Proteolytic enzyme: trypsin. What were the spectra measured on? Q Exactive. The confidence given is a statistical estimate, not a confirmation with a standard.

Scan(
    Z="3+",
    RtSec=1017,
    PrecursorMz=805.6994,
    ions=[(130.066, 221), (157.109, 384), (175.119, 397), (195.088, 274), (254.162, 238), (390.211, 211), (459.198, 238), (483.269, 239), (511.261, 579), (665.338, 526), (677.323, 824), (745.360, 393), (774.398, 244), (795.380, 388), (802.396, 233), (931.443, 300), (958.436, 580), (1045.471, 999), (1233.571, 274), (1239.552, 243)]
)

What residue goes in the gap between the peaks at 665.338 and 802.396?
The gap equals 137.058 and corresponds to histidine (H), which has a residue mass of 137.059.

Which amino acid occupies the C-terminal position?
Residue: arginine (R).

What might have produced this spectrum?
RPGAEPGHEGSTGHSYNQYSQR (confidence 99%)

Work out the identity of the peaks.
y(1)+ (175.12) | y(3)+ (390.21) | y(6)+ (795.38) | y(7)+ (958.44) | y(8)+ (1045.47) | y(10)+ (1239.55) | b(2)+ (254.16) | b(5)+ (511.26) | b(7)+ (665.34) | b(8)+ (802.40) | b(9)+ (931.44) | b(13)+ (1233.57) | y(1)-H2O+ (157.11) | a(5)+ (483.27) | a(8)+ (774.40) | internal GH (195.09)